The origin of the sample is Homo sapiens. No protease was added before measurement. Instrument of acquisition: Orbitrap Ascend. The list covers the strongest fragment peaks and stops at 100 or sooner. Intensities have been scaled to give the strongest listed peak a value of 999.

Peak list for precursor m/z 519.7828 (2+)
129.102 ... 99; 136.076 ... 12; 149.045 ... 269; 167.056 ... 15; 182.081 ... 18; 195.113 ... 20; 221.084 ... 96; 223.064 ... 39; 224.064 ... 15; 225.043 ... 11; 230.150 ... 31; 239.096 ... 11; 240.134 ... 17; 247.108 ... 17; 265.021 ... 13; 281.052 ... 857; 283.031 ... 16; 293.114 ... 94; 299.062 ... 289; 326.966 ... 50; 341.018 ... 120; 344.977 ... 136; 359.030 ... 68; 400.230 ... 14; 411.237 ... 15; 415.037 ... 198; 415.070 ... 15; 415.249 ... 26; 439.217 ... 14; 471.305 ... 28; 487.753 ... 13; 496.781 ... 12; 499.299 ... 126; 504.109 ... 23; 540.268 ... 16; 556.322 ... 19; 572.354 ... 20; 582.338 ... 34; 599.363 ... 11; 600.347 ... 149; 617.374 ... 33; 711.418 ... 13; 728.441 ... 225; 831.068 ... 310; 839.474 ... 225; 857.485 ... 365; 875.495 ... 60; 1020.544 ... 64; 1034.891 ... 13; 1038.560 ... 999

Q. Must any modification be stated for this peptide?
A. None.

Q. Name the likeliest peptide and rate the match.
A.
#1 KTVRDKEY - 0.95

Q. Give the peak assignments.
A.
| m/z | ion |
|---|---|
| 136.076 | imm Y |
| 182.081 | y1 |
| 230.150 | b2 |
| 293.114 | y2-H2O |
| 400.230 | internal RDK |
| 439.217 | y3 |
| 499.299 | internal VRDK |
| 572.354 | a5 |
| 582.338 | b5-H2O |
| 600.347 | b5 |
| 711.418 | b6-NH3 |
| 728.441 | b6 |
| 839.474 | b7-H2O |
| 857.485 | b7 |
| 1038.560 | prec |

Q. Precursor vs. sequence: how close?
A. The theoretical value, m/z 519.7826, yields a relative error of +0.5 ppm.

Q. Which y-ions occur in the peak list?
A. y1 and y3.

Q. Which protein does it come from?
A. Gamma-taxilin (TXLNG, Q9NUQ3), residues 417 to 424.

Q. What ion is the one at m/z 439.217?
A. m/z 439.217 is due to y3, that is, the last 3 residues (KEY), charge 1+.